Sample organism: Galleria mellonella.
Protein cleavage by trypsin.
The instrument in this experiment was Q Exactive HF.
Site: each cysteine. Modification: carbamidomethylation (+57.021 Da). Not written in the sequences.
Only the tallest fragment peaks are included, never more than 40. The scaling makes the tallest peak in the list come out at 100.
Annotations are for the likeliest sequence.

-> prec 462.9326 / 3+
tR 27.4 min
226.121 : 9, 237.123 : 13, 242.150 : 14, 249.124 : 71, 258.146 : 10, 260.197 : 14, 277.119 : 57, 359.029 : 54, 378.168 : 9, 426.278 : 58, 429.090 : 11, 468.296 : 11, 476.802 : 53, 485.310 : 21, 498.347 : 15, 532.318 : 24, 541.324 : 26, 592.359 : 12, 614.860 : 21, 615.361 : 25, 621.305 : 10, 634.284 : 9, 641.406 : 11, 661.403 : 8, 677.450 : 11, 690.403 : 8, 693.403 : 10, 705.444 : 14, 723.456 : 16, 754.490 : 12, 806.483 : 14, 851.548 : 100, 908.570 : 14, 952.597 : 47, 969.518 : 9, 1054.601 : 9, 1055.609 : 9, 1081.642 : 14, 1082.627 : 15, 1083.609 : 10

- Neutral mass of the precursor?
  (m/z − 1.00728) × 3 = 1385.776 Da.

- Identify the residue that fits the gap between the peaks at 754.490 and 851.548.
  The step is 97.058; proline (P) has residue mass 97.053 and matches it.

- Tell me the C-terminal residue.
  It is lysine (K).

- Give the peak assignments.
  260.197 [y2+ +LK], 485.310 [y5+ +PGA], 641.406 [y6+ +R], 754.490 [y7+ +L], 851.548 [y8+ +P], 426.278 [y8++], 952.597 [y9+ +T], 476.802 [y9++], 1081.642 [y10+ +E], 541.324 [y10++], 614.860 [y11++ +F], 532.318 [y10-H2O++], 226.121 [int PGA], 242.150 [int GAL], 249.124 [int FE-CO], 277.119 [int FE], 378.168 [int FET], 468.296 [int TPLR], 592.359 [int PLRPGA], 615.361 [y11++ iso1]

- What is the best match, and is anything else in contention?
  {"SAFETPLRPGALK": "99%"}